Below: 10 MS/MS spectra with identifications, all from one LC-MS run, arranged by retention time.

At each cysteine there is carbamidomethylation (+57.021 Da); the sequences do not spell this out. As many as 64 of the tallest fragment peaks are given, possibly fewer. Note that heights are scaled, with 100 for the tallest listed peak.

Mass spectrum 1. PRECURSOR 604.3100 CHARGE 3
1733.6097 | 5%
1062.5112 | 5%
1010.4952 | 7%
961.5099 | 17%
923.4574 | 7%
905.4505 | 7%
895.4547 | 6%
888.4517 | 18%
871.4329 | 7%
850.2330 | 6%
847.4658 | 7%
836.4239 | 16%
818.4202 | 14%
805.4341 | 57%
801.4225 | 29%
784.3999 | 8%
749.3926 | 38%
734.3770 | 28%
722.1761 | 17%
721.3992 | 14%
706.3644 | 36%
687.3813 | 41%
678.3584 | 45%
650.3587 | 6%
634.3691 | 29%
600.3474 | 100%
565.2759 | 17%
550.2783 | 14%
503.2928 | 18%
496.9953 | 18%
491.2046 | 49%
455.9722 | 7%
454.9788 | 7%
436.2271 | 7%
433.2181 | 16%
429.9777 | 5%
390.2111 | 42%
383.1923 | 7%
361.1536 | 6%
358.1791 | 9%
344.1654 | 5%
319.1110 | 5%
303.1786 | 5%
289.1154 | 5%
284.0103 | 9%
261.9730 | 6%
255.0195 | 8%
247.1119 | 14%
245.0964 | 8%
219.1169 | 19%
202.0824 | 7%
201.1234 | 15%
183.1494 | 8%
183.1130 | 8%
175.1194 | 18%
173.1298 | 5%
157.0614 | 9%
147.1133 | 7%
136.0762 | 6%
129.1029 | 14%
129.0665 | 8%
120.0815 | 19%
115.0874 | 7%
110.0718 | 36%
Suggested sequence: SRSFSLASSSNSPISQR
ID confidence: 99%
Molecular formula: C74H123N25O28
Bonds covered: 13 of 16
Order not fixed by the main ion series: S1-R2, S3-S5
Interpreted peaks: 120.0815: imm. F, 173.1298: internal SL-CO, 175.1194: y1, 183.1130: internal SL-H2O, 201.1234: internal SL, 202.0824: internal SN, 289.1154: internal SSN, 303.1786: y2, 390.2111: y3, 503.2928: y4, 565.2759: b5, 600.3474: y5, 650.3587: a6, 678.3584: b6, 687.3813: y6, 721.3992: a7, 749.3926: b7, 784.3999: y15++, 801.4225: y7, 818.4202: b8-H2O, 836.4239: b8, 871.4329: y8-NH3, 888.4517: y8, 905.4505: b9-H2O, 923.4574: b9, 1010.4952: b10, 1062.5112: y10

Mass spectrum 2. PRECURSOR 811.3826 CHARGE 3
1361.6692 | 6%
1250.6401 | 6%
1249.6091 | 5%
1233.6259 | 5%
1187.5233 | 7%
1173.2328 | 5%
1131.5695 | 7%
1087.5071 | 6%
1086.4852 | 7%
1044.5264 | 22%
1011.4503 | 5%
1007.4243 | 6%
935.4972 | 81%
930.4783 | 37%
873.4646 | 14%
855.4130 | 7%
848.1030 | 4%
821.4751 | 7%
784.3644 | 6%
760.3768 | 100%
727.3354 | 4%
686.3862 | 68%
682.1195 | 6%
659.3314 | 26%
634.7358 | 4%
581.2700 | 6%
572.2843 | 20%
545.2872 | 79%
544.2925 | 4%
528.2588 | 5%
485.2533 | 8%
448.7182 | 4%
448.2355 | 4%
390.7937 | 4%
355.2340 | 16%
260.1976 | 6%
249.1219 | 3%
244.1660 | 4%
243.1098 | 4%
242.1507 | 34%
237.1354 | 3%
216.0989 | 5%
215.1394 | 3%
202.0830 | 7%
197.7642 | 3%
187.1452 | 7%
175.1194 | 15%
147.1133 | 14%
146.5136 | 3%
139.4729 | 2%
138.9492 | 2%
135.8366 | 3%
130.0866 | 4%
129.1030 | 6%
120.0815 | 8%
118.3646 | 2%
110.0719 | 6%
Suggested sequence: FTVHSPDASSGTNSNGITNPCIR
ID confidence: 99%
Molecular formula: C100H158N32O37S
Bonds covered: 16 of 22
Order not fixed by the main ion series: F1-T2, V3-H4, P6-D7, S9-G11, C21-I22
Interpreted peaks: 110.0719: imm. H, 120.0815: imm. F, 175.1194: y1, 187.1452: internal IT-CO, 202.0830: internal NS, 215.1394: internal IT, 216.0989: internal TN, 237.1354: internal VH, 249.1219: b2, 448.2355: y3, 485.2533: b4, 528.2588: y4-NH3, 544.2925: a5, 545.2872: y4, 572.2843: b5, 659.3314: y5, 760.3768: y6, 784.3644: b7, 855.4130: b8, 873.4646: y7, 930.4783: y8, 1011.4503: b10-H2O, 1044.5264: y9, 1086.4852: b11, 1131.5695: y10, 1187.5233: b12

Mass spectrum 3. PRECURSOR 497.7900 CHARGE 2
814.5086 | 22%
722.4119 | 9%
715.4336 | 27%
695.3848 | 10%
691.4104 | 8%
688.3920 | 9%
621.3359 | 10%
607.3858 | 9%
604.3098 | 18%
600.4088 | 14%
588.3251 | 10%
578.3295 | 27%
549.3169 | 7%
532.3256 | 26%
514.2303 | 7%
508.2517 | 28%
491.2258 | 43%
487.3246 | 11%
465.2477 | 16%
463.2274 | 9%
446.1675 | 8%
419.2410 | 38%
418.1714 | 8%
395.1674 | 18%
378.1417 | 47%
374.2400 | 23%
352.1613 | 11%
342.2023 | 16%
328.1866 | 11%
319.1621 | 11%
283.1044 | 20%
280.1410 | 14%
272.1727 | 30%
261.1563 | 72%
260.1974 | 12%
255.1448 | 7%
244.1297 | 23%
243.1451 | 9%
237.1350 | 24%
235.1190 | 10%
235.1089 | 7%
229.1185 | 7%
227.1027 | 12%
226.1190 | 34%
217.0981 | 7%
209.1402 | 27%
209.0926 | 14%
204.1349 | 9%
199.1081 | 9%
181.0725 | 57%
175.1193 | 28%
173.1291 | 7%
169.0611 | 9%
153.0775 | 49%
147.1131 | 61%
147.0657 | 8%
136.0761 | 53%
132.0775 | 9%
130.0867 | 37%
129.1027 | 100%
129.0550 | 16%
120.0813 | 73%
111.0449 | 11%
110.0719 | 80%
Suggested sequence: (+43.01)-HVDLLINK
ID confidence: 99%
Molecular formula: C44H75N13O13
Bonds covered: 7 of 7
Order not fixed by the main ion series: none
Interpreted peaks: 110.0719: imm. H, 129.1027: y1-H2O, 130.0867: y1-NH3, 147.1131: y1, 153.0775: a1, 181.0725: b1, 243.1451: y2-H2O, 244.1297: y2-NH3, 261.1563: y2, 280.1410: b2, 328.1866: internal VDL, 342.2023: internal DLL, 374.2400: y3, 395.1674: b3, 487.3246: y4, 508.2517: b4, 600.4088: y5, 621.3359: b5, 715.4336: y6, 814.5086: y7

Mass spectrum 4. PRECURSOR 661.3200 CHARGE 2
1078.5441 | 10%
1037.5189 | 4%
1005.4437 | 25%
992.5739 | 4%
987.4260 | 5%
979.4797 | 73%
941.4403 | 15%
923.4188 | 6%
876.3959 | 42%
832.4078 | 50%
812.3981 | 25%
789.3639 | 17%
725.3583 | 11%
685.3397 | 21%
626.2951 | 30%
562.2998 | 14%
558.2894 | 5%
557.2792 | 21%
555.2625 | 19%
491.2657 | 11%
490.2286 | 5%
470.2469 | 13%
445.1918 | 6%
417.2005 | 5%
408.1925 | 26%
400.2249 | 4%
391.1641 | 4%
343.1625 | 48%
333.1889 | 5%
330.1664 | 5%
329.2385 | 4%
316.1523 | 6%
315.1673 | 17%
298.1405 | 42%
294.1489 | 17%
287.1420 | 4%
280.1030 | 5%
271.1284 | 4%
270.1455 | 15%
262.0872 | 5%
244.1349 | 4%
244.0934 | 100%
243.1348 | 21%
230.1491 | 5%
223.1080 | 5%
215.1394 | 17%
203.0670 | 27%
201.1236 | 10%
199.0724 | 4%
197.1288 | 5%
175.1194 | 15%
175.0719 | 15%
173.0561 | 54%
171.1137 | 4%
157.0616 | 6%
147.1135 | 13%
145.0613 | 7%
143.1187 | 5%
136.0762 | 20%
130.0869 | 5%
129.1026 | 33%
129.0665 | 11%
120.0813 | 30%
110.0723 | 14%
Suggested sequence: (+43.01)-EAVFFQSHSAR
ID confidence: 99%
Molecular formula: C58H84N18O18
Bonds covered: 9 of 10
Order not fixed by the main ion series: S9-A10
Interpreted peaks: 110.0723: imm. H, 120.0813: imm. F, 143.1187: internal AV-CO, 145.0613: a1, 171.1137: internal AV, 173.0561: b1, 175.1194: y1, 244.0934: b2, 315.1673: a3, 333.1889: y3, 343.1625: b3, 408.1925: y7-NH3++, 470.2469: y4, 490.2286: b4, 557.2792: y5, 685.3397: y6, 832.4078: y7, 979.4797: y8, 1078.5441: y9

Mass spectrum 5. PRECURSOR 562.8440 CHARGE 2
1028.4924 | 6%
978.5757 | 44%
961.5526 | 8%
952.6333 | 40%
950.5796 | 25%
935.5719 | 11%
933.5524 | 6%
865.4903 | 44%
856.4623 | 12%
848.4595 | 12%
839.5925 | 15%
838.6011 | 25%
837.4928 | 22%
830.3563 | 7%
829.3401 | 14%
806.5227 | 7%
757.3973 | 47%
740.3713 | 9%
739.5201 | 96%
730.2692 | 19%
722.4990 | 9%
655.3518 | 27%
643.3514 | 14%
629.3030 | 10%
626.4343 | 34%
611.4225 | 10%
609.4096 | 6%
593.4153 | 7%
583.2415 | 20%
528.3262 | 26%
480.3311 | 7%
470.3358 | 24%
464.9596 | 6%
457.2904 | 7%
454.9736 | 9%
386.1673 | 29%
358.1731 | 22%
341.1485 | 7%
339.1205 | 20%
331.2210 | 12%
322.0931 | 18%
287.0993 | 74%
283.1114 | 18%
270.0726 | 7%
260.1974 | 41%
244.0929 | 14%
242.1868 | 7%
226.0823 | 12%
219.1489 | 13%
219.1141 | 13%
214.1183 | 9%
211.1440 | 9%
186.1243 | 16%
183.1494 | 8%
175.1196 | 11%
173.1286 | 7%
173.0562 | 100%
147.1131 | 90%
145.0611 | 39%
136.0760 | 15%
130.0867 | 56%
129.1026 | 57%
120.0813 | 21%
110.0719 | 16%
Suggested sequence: (+43.01)-ENVIRPILK
ID confidence: 99%
Molecular formula: C50H89N15O14
Bonds covered: 7 of 8
Order not fixed by the main ion series: P6-I7
Interpreted peaks: 129.1026: y1-H2O, 130.0867: y1-NH3, 145.0611: a1, 147.1131: y1, 173.0562: b1, 183.1494: internal PI-CO, 186.1243: internal NV-CO, 211.1440: internal PI, 214.1183: internal NV, 242.1868: y2-H2O, 260.1974: y2, 270.0726: b2-NH3, 287.0993: b2, 358.1731: a3, 386.1673: b3, 470.3358: y4, 480.3311: internal IRPI, 609.4096: y5-NH3, 626.4343: y5, 655.3518: b5, 722.4990: y6-NH3, 739.5201: y6, 837.4928: a7, 848.4595: b7-NH3, 865.4903: b7, 950.5796: a8, 952.6333: y8, 961.5526: b8-NH3, 978.5757: b8

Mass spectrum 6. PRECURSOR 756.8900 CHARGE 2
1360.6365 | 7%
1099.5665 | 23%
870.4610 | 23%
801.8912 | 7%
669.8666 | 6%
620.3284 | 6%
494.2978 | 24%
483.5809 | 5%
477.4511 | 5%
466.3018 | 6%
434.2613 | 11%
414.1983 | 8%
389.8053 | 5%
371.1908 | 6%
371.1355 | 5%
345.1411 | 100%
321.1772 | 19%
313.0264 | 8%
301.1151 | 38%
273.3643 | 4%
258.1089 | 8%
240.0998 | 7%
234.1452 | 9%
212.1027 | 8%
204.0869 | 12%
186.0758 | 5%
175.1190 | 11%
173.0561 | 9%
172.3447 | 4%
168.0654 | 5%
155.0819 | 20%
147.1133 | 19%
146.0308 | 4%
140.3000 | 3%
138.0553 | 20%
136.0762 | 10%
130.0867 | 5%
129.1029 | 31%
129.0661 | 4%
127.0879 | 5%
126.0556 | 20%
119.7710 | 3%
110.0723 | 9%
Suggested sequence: (+43.01)-EQITQHIADLSSK
ID confidence: 99%
Molecular formula: C63H105N19O24
Bonds covered: 9 of 12
Order not fixed by the main ion series: T4-Q5, H6-I7, A8-D9
Interpreted peaks: 110.0723: imm. H, 129.1029: y1-H2O, 130.0867: y1-NH3, 147.1133: y1, 173.0561: b1, 234.1452: y2, 301.1151: b2, 321.1772: y3, 414.1983: b3, 434.2613: y4, 620.3284: y6, 870.4610: y8, 1099.5665: y10

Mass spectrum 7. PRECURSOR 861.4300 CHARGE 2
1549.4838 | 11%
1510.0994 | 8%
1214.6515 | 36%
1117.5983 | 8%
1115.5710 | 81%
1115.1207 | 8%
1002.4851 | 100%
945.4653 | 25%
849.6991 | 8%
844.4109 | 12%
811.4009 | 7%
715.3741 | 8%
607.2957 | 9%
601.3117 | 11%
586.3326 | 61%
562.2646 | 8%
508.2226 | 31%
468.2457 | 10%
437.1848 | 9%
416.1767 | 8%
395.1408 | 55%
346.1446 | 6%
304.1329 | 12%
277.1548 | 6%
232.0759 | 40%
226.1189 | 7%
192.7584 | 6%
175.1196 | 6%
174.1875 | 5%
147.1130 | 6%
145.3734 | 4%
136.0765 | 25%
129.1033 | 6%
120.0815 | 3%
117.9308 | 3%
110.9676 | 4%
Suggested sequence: ACYLVLGTEEPGTGVR
ID confidence: 99%
Molecular formula: C74H120N20O25S
Bonds covered: 10 of 15
Order not fixed by the main ion series: A1-C2, P11-V15
Interpreted peaks: 136.0765: imm. Y, 175.1196: y1, 232.0759: b2, 277.1548: internal YL, 395.1408: b3, 437.1848: internal CYL, 508.2226: b4, 586.3326: y6, 607.2957: b5, 715.3741: y7, 844.4109: y8, 945.4653: y9, 1002.4851: y10, 1115.5710: y11, 1214.6515: y12

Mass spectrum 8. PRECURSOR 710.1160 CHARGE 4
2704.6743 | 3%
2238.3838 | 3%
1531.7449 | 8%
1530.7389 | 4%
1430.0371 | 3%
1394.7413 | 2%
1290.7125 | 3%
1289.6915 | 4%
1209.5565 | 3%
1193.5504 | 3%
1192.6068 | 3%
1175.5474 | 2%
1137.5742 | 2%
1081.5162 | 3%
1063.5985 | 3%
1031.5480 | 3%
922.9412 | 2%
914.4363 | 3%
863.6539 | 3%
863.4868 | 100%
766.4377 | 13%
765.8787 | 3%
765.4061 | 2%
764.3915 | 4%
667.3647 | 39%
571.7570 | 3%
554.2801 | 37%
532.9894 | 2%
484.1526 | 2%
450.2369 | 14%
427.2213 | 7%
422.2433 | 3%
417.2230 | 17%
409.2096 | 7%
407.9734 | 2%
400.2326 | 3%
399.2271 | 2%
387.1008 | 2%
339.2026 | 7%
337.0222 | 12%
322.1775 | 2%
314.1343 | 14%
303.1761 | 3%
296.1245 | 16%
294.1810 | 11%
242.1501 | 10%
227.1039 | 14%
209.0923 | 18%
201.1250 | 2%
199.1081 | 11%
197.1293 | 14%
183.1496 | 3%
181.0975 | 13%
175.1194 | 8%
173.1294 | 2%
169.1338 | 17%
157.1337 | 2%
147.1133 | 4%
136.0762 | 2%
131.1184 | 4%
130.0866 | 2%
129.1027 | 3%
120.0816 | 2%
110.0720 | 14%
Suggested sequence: EPIQMDAEHREVLPESLPVLHNQR
ID confidence: 90%
Molecular formula: C122H197N37O39S
Bonds covered: 10 of 23
Order not fixed by the main ion series: E1-P2, I3-L13, P14-E15, S16-L17
Interpreted peaks: 110.0720: imm. H, 169.1338: internal PV-CO, 173.1294: internal SL-CO, 175.1194: y1, 197.1293: internal PV, 199.1081: a2, 201.1250: internal SL, 209.0923: b2-H2O, 227.1039: b2, 242.1501: internal IQ, 296.1245: internal PES-H2O, 303.1761: y2, 314.1343: internal PES, 322.1775: b3-H2O, 339.2026: internal PIQ, 417.2230: y3, 427.2213: internal LPES, 450.2369: b4-H2O, 554.2801: y4, 667.3647: y5, 765.8787: b13-H2O++, 766.4377: y6, 863.4868: y7, 922.9412: b16-NH3++, 1063.5985: y9, 1289.6915: y11, 1530.7389: b13-H2O, 1531.7449: b13-NH3

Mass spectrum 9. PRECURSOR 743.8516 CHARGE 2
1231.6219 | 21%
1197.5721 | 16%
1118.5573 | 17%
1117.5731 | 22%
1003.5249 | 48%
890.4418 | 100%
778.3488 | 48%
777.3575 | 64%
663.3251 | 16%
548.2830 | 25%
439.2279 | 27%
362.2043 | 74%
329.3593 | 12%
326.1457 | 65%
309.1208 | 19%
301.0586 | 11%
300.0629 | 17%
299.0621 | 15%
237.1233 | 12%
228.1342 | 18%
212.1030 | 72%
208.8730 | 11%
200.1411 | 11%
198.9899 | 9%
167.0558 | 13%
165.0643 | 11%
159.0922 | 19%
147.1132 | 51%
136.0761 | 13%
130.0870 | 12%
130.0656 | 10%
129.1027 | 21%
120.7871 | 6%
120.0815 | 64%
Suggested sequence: (+43.01)-DPNNLLNDWSQK
ID confidence: 99%
Molecular formula: C63H95N19O23
Bonds covered: 8 of 11
Order not fixed by the main ion series: D1-P2, N7-D8, S10-Q11
Interpreted peaks: 129.1027: y1-H2O, 130.0870: y1-NH3, 147.1132: y1, 159.0922: imm. W, 200.1411: internal NL-CO, 212.1030: internal PN, 228.1342: internal NL, 326.1457: internal PNN, 362.2043: y3, 548.2830: y4, 777.3575: y6, 890.4418: y7, 1003.5249: y8, 1117.5731: y9, 1231.6219: y10

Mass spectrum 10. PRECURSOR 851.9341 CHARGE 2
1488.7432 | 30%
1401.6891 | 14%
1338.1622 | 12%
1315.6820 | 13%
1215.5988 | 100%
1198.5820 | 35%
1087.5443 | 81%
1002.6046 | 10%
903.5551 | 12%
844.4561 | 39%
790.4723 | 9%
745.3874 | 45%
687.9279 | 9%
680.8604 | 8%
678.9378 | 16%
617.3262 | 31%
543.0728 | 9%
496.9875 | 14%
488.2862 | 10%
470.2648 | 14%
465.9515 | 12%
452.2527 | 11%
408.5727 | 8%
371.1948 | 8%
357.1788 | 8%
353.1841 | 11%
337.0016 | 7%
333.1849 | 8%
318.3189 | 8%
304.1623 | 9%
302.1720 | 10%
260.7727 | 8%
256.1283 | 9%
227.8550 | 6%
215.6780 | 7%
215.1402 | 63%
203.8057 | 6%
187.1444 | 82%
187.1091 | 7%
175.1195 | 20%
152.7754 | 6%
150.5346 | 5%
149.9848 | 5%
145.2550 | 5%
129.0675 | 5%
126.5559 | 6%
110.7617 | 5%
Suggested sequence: TLSSVQNEVQEALQ(+0.98)R
ID confidence: 99%
Molecular formula: C70H119N21O28
Bonds covered: 9 of 14
Order not fixed by the main ion series: T1-L2, S4-Q6, N7-E8, A12-L13
Interpreted peaks: 175.1195: y1, 187.1091: internal SV, 187.1444: a2, 215.1402: b2, 302.1720: b3, 304.1623: y2, 357.1788: internal EVQ, 371.1948: b4-H2O, 470.2648: b5-H2O, 488.2862: y4, 617.3262: y5, 745.3874: y6, 844.4561: y7, 1087.5443: y9, 1215.5988: b11, 1401.6891: y12, 1488.7432: y13

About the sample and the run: Taxon: Homo sapiens. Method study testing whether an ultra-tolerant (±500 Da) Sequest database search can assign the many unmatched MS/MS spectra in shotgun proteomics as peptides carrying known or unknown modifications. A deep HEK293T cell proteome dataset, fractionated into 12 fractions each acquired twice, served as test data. Recorded for this sample: strain: HEK293T; material: cells; method: Q Exactive, data-dependent MS/MS. The digesting enzyme was trypsin. The fragmentation method was HCD.